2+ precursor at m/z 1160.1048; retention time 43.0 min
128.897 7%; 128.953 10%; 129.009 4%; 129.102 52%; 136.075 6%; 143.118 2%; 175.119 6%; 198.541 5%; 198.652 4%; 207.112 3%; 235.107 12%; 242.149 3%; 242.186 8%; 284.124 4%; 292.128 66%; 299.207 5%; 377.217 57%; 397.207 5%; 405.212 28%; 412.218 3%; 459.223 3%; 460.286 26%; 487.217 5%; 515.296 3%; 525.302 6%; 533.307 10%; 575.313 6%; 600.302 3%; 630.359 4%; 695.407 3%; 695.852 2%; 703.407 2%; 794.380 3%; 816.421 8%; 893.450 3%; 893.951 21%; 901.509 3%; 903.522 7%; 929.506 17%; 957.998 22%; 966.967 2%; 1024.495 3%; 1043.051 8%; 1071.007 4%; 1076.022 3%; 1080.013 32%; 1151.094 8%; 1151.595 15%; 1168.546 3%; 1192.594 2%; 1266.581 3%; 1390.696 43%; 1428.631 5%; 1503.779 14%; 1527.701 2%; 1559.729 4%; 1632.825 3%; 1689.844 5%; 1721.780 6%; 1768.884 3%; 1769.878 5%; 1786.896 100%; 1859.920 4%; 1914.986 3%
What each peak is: 175.12: y1, 460.29: y4, 575.31: y5, 703.41: y6, 903.52: y8, 1192.59: y10, 1390.70: y12, 695.85: y12 2+, 1503.78: y13, 1632.83: y14, 1689.84: y15, 1786.90: y16, 893.95: y16 2+, 1914.99: y17, 958.00: y17 2+, 1043.05: y19 2+, 235.11: b2, 292.13: b3, 405.21: b4, 533.31: b5, 630.36: b6, 816.42: b8, 929.51: b9, 1859.92: b17, 1768.88: y16-H2O, 1769.88: y16-NH3, 515.30: b5-H2O, 207.11: a2, 377.22: a4, 901.51: a9, 1151.09: precursor-H2O 2+, 1151.60: precursor-NH3 2+, 242.15: int(AGL), 242.19: int(LK), 284.12: int(PGE), 299.21: int(GLK), 397.21: int(PGEL), 412.22: int(KPGE), 136.08: Y immonium
Top candidate: YAGLKPGELPTC[Carbamidomethyl]ESLKDTIAR (0.99)
Modifications: carbamidomethylation on C12
Share of listed intensity explained: 76%
Cleavages seen: 14 of 20
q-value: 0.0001
Protein match: Phosphoglycerate mutase 2 (PGAM2, P15259)
Taxon: Homo sapiens
Stretches of unproven order: Y1-A2, P10-T11, C12-E13, S14-L15, T18-A20

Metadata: Material from Homo sapiens was analysed. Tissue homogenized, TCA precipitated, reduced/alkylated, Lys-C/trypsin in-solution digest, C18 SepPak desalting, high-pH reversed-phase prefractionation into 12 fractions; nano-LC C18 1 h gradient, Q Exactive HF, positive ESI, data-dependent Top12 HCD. Conditions of this sample: material: right atrium biopsy; clinical group: mitral valve regurgitation; fraction: 12. Proteolytic enzyme: trypsin. Fragmented by HCD.